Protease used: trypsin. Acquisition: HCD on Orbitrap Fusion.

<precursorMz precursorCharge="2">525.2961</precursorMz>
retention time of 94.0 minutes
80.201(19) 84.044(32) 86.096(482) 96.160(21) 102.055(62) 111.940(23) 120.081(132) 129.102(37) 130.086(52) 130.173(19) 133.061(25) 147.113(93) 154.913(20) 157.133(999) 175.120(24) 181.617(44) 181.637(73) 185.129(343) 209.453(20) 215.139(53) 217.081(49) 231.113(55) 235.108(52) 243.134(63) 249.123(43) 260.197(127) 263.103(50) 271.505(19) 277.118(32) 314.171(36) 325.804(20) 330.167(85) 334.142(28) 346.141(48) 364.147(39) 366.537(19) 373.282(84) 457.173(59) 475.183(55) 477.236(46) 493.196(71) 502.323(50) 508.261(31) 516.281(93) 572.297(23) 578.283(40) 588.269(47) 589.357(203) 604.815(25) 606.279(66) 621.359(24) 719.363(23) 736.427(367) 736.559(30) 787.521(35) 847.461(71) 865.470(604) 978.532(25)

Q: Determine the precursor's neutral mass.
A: M = (m/z − 1.00728) × 2 = 1048.578 Da.

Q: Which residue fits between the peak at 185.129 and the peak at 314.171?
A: It works out to 129.042, which fits glutamate (E) (residue mass 129.043).

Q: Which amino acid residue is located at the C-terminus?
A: K, lysine.

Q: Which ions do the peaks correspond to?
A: y_1 +K = 147.113; y_2 +L = 260.197; y_3 +L = 373.282; y_4 +E = 502.323; y_5 +S = 589.357; y_6 +F = 736.427; y_7 +E = 865.470; b_2 +AL = 185.129; b_3 +E = 314.171; y_1-H2O = 129.102; y_1-NH3 = 130.086; y_7-H2O = 847.461; a_2 = 157.133; int(LE-CO) = 215.139; int(SE) = 217.081; int(FS) = 235.108; int(LE) = 243.134; int(EF-CO) = 249.123; int(EF) = 277.118; int(SEL) = 330.167; int(LEFS) = 477.236; int(EFSE) = 493.196; Imm-E-H2O = 84.044; Imm-L/I = 86.096; Imm-E = 102.055; Imm-F = 120.081

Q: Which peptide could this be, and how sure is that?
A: ALEFSELLK - 99%

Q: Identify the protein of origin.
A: WIT1/2 N-terminal helical bundle domain-containing protein (AXX17_At2g28560, A0A178VW20), residues 235 to 243 (other genes whose proteins hold it: 2).